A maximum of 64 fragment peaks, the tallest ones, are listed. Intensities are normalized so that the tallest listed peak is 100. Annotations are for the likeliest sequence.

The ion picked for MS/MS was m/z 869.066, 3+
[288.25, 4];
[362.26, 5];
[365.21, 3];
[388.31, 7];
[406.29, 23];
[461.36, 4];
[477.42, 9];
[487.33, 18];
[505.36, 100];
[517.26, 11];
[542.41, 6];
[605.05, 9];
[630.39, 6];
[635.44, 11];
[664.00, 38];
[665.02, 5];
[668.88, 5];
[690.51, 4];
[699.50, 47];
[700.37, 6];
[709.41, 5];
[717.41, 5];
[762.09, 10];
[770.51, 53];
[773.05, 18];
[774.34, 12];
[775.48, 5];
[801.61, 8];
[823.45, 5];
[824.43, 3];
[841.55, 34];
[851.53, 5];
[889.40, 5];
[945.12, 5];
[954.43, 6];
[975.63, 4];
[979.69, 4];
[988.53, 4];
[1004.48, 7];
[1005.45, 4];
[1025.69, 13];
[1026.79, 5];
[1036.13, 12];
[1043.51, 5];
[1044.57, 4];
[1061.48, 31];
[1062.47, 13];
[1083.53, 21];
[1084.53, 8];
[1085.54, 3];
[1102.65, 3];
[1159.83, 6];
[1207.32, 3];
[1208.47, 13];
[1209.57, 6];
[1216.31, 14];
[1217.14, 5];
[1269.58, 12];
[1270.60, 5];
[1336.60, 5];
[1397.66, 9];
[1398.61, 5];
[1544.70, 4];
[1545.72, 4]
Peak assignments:
y2: 288.25
y4: 517.26
y5: 630.39
y6: 717.41
y7: 774.34
y8: 889.40
y9: 1004.48
y10: 1061.48
y11: 1208.47
y11++: 605.05
y13: 1336.60
y13++: 668.88
y14++: 762.09
b3: 709.41
b4: 823.45
b5: 954.43
b6: 1083.53
b7: 1269.58
b7++: 635.44
b8++: 664.00
b9: 1397.66
b9++: 699.50
b10: 1544.70
b10++: 773.05
b11++: 801.61
b14++: 945.12
b15++: 988.53
b19++: 1216.31
y10-H2O: 1043.51
b16-H2O++: 1036.13
y7 isotope: 775.48
b4 isotope: 824.43
y10 isotope: 1062.47
b6 isotope: 1084.53
y11 isotope: 1209.57
b7 isotope: 1270.60
b9 isotope: 1398.61
b10 isotope: 1545.72
Best match: (tmtpro)-MC(cam)INMEWGAFGDDGSLNDIR (prob. 0.99)
Molecular formula: C104[13C]7H170N28[15N]2O36S3
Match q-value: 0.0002
Stretches of unproven order: M1-I3, N17-D18

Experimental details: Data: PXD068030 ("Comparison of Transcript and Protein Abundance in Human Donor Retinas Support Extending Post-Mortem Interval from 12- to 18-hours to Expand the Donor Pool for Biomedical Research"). Derived from Homo sapiens. The sample: material: retina (macular punch inferior to fovea); mixed in multiplex: post-mortem interval 12 h and 18 h, 7 donors; fraction: high pH fraction 27% acetonitrile. Proteolysis was carried out with trypsin. MS instrument: Orbitrap Eclipse | fragmentation: CID. Fragment m/z values are accurate only to about 0.5.